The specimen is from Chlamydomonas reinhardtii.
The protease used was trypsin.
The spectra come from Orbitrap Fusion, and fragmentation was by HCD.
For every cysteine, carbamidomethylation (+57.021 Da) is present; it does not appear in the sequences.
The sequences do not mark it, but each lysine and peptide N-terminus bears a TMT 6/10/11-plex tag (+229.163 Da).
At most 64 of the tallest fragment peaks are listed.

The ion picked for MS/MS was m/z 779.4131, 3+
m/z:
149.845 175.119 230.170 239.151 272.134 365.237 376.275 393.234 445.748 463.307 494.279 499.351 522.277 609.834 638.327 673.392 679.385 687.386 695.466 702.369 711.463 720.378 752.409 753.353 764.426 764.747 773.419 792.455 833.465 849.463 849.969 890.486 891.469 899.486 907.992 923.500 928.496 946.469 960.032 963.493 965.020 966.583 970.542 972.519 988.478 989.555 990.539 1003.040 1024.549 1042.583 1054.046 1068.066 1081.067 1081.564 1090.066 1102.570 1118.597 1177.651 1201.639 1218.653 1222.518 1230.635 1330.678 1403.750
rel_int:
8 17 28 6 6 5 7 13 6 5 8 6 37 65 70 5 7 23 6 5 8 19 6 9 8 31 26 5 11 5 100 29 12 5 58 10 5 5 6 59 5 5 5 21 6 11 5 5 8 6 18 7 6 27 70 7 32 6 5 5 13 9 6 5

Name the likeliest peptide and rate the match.
YEPTIGVEVRPLDFTTNR (confidence 90%)

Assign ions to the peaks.
175.119 [y(1)], 230.170 [intact tag], 272.134 [y(2)-NH3], 365.237 [a(1)], 393.234 [b(1)], 494.279 [a(2)], 522.277 [b(2)], 609.834 [y(10)++], 638.327 [y(5)], 687.386 [b(10)++], 702.369 [b(4)-H2O], 720.378 [b(4)], 753.353 [y(6)], 773.419 [parent-H2O+++], 792.455 [b(12)++], 833.465 [b(5)], 849.969 [b(13)++], 890.486 [b(6)], 899.486 [y(16)-NH3++], 907.992 [y(16)++], 923.500 [b(14)++], 946.469 [y(8)-NH3], 963.493 [y(8)], 965.020 [b(15)-H2O++], 972.519 [y(17)++], 989.555 [b(7)], 1024.549 [b(16)++], 1081.564 [b(17)++], 1102.570 [y(9)-NH3], 1118.597 [b(8)], 1201.639 [y(10)-NH3], 1218.653 [y(10)], 1330.678 [y(11)-NH3]